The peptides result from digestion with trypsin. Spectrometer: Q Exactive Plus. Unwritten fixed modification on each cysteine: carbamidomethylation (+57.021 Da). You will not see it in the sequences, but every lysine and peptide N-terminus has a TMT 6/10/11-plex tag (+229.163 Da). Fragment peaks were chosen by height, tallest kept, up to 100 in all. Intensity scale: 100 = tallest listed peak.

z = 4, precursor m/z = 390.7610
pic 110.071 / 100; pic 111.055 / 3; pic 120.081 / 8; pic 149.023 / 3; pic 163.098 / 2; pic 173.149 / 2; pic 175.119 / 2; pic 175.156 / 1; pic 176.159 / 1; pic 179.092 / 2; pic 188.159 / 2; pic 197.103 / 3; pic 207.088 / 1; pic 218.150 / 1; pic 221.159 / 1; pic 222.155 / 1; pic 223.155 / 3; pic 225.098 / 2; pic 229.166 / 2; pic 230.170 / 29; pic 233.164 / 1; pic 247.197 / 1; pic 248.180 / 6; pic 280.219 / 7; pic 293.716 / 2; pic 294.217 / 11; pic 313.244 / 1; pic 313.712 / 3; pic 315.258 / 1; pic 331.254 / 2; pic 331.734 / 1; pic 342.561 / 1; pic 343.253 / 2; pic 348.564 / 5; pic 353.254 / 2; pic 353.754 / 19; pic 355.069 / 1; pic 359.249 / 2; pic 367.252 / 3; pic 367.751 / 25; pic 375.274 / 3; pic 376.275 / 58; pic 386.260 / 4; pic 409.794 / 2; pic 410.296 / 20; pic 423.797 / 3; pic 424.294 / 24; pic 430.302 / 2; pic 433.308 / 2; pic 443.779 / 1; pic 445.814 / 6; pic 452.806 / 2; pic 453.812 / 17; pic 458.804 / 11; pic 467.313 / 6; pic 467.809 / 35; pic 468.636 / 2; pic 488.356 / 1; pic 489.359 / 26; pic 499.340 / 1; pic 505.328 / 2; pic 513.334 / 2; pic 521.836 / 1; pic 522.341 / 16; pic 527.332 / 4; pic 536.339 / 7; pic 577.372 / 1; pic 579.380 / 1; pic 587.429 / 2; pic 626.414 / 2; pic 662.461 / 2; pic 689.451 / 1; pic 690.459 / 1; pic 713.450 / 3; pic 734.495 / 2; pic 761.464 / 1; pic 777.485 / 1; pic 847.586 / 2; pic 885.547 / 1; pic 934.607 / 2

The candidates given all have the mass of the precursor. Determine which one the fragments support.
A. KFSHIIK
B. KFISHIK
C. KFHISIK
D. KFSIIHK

Choice B, KFISHIK. The b and y ions that match come to 7 for A, 14 for B, 7 for C and 10 for D.

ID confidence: 0.99
Annotation:
110.07 H immonium
120.08 F immonium
197.10 internal SH-CO
207.09 internal SH-H2O
225.10 internal SH
230.17 intact tag
294.22 b1^2
313.71 y3^2
359.25 y1-NH3
367.75 b2^2
376.28 y1
386.26 precursor-H2O^4
424.29 b3^2
458.80 b4-H2O^2
467.81 b4^2
489.36 y2
527.33 b5-H2O^2
536.34 b5^2
587.43 b1
626.41 y3
713.45 y4
734.50 b2
847.59 b3
934.61 b4